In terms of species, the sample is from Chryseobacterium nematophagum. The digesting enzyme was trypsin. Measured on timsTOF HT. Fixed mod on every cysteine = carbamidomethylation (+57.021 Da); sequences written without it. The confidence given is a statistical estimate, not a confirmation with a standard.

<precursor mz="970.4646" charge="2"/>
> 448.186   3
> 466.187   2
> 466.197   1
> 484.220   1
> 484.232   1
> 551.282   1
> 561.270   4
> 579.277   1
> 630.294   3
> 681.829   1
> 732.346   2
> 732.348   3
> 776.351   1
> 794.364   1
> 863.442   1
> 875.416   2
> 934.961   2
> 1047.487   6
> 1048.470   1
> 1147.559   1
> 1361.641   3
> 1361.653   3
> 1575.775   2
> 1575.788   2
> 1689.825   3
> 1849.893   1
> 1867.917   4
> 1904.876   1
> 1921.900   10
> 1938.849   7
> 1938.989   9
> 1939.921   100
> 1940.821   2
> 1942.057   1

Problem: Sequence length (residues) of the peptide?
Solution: Its length is 17 residues.

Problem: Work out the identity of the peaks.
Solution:
484.232 → y4
732.346 → y6 +TF
1047.487 → y9 +TDV
1361.641 → y12 +NTV
1575.775 → y14 +TI
1689.825 → y15 +N
466.197 → b4
579.277 → b5 +I
794.364 → b7 +NT
448.186 → b4-H2O
561.270 → b5-H2O
776.351 → b7-H2O
875.416 → b8-H2O
551.282 → a5
1939.921 → precursor

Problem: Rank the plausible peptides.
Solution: SYNTINTVTDVTFHDGR, probability 0.99